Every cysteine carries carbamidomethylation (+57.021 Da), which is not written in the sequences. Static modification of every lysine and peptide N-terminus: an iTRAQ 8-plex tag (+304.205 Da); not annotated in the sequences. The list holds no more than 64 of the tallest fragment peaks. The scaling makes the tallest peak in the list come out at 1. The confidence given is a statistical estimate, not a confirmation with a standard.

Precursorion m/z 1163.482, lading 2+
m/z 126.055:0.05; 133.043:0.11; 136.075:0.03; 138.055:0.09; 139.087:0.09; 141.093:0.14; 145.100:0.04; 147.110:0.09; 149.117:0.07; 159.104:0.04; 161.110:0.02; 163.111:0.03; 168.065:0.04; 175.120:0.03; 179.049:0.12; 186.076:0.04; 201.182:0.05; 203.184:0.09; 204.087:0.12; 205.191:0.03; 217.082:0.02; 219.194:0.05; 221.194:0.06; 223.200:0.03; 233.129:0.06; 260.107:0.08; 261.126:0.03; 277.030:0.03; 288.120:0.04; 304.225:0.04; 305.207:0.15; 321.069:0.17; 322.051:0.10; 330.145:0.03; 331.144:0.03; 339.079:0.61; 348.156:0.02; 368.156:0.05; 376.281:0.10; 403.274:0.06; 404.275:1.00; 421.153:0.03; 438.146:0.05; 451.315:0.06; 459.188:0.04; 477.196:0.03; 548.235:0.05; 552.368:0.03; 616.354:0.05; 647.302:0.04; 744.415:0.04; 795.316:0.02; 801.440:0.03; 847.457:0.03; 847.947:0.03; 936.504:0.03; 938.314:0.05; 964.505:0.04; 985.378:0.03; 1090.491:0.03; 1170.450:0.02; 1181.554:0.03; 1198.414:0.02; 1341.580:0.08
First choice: VPDQGYGCCPYSEAVCC
Reliability: near certain, 99%
Runners-up: none
Theoretical neutral mass: 2324.9477 Da
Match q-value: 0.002
Precursor neutral mass: 2324.949 Da
Peptide ends: one end was not made by the enzyme
Residues the ladder does not order: P2-D3, G7-C8, P10-A14
Peak labels:
m/z 133.043: imm. C(cam)
m/z 136.075: imm. Y
m/z 179.049: y1
m/z 217.082: int SE
m/z 260.107: int VC
m/z 288.120: int SEA
m/z 321.069: y2-H2O
m/z 330.145: int PYS-H2O
m/z 331.144: int AVC
m/z 339.079: y2
m/z 348.156: int PYS
m/z 376.281: a1
m/z 404.275: b1
m/z 421.153: int CPY
m/z 438.146: y3
m/z 477.196: int PYSE
m/z 548.235: int PYSEA
m/z 616.354: b3
m/z 647.302: int PYSEAV
m/z 744.415: b4
m/z 801.440: b5
m/z 936.504: a6
m/z 964.505: b6
m/z 985.378: y8
m/z 1181.554: b8
m/z 1341.580: b9

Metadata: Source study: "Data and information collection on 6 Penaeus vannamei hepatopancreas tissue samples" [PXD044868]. The sample is from Penaeus vannamei. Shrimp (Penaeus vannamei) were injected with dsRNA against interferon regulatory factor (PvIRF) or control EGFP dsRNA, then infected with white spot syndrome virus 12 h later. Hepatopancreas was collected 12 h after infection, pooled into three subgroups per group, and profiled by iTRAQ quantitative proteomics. Conditions of this sample: material: hepatopancreas; treatment: white spot syndrome virus infection; time: 12 h post infection. Proteins were cut into peptides with trypsin. The measurements were made on Q Exactive HF.